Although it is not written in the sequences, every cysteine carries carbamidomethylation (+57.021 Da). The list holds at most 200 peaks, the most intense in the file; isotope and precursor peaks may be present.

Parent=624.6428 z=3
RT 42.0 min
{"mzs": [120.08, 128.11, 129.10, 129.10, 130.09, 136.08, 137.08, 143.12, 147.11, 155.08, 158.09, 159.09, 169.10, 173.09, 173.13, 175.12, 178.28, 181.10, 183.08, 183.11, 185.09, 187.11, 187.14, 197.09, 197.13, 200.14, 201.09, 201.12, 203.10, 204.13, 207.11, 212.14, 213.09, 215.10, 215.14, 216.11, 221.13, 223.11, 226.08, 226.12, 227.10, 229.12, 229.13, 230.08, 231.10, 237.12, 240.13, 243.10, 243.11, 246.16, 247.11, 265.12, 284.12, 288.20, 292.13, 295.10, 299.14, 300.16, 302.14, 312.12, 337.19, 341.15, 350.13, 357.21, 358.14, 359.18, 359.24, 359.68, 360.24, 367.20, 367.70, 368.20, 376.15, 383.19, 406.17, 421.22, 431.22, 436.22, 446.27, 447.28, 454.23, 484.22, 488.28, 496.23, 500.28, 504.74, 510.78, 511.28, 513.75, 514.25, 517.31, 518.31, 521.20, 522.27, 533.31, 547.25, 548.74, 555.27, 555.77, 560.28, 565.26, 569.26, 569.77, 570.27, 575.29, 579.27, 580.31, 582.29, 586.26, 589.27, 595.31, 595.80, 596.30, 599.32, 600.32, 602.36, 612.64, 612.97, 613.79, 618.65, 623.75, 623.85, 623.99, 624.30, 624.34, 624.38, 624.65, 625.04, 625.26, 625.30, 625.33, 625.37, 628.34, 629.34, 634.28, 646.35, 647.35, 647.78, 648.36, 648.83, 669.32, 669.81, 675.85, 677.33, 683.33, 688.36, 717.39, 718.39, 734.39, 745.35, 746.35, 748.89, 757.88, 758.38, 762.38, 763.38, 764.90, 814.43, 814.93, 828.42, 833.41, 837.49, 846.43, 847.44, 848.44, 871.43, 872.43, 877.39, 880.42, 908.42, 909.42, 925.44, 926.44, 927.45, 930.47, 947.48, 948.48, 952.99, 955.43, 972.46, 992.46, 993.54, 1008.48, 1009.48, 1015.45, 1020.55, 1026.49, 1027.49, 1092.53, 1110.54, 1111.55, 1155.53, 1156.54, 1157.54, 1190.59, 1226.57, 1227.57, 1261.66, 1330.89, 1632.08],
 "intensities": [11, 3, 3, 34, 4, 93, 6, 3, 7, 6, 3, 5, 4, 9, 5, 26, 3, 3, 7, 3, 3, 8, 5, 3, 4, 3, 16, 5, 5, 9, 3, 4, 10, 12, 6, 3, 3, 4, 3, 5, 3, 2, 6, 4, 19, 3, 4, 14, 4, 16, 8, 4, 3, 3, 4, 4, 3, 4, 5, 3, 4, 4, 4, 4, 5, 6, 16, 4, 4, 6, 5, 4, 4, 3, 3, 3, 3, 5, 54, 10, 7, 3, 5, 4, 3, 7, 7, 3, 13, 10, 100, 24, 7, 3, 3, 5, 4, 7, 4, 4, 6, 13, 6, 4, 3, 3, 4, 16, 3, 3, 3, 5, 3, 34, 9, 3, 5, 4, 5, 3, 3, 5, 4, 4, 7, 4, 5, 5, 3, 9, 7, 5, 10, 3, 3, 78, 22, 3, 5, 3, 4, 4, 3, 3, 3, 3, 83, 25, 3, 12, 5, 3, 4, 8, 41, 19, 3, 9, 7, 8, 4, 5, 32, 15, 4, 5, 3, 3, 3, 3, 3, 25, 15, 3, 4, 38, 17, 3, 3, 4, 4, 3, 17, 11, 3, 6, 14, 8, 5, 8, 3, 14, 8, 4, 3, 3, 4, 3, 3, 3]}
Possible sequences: {"KLDNQYYTEAEASLAR": "almost certain, 99%"}
Formula: C81H126N22O29 | Precursor mass error: +0.2 ppm | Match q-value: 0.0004 | Protein: Uncharacterized protein YegR (yegR, P76406) | Organism: Escherichia coli | Neutral mass: 1870.907 Da | Order not shown by the fragments: K1-D3, N4-Q5
Annotation: 136.08 [imm. Y]; 137.08 [imm. Y M+1]; 158.09 [y1-NH3]; 173.09 [int. EA-CO]; 173.13 [int. SL-CO]; 175.12 [y1]; 183.08 [int. EA-H2O]; 183.11 [int. SL-H2O]; 201.09 [int. EA]; 201.12 [int. SL]; 203.10 [int. TE-CO]; 213.09 [int. TE-H2O]; 229.12 [int. LD]; 229.13 [y2-NH3]; 230.08 [int. DN]; 231.10 [int. TE]; 237.12 [int. YT-CO]; 243.11 [int. NQ]; 246.16 [y2]; 247.11 [int. YT-H2O]; 265.12 [int. YT]; 284.12 [int. TEA-H2O]; 292.13 [int. QY]; 300.16 [b5++]; 302.14 [int. TEA]; 357.21 [b3]; 358.14 [int. DNQ]; 359.24 [y3]; 360.24 [y3 M+1]; 406.17 [int. NQY]; 446.27 [y4]; 447.28 [y4 M+1]; 454.23 [b4-NH3]; 500.28 [y5-NH3]; 504.74 [b8-H2O++]; 513.75 [b8++]; 514.25 [b8++ M+1]; 517.31 [y5]; 518.31 [y5 M+1]; 521.20 [int. DNQY]; 569.26 [b9-H2O++]; 569.77 [b9-H2O++ M+1]; 570.27 [b9-H2O++ M+2]; 582.29 [b5-NH3]; 599.32 [b5]; 600.32 [b5 M+1]; 613.79 [b10++]; 628.34 [y6-H2O]; 629.34 [y6-H2O M+1]; 646.35 [y6]; 647.35 [y6 M+1]; 648.36 [y6 M+2]; 717.39 [y7]; 718.39 [y7 M+1]; 734.39 [a6]; 745.35 [b6-NH3]; 746.35 [b6-NH3 M+1]; 762.38 [b6]; 763.38 [b6 M+1]; 828.42 [y8-H2O]; 846.43 [y8]; 847.44 [y8 M+1]; 848.44 [y8 M+2]; 908.42 [b7-NH3]; 909.42 [b7-NH3 M+1]; 925.44 [b7]; 926.44 [b7 M+1]; 927.45 [b7 M+2]; 947.48 [y9]; 948.48 [y9 M+1]; 1008.48 [b8-H2O]; 1009.48 [b8-H2O M+1]; 1026.49 [b8]; 1027.49 [b8 M+1]; 1092.53 [y10-H2O]; 1110.54 [y10]; 1111.55 [y10 M+1]; 1155.53 [b9]; 1156.54 [b9 M+1]; 1157.54 [b9 M+2]; 1226.57 [b10]; 1227.57 [b10 M+1]

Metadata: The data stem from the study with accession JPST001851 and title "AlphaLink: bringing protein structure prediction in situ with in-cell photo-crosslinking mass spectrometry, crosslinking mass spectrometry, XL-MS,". The sample comes from Escherichia coli. Sample conditions: run type: fraction series; strain: K12; material: cells; treatment: photo-leucine labelling and in-cell UV crosslinking; dose: 0.75 mM photo-leucine; time: 22 h growth; medium: M9 minimal medium with 0.2% glucose; extract: membrane fraction, crosslinked peptides enriched by SCX and SEC; fraction: SCX20_SEC10. The proteins had been digested by trypsin. Spectrometer: Orbitrap Fusion Lumos.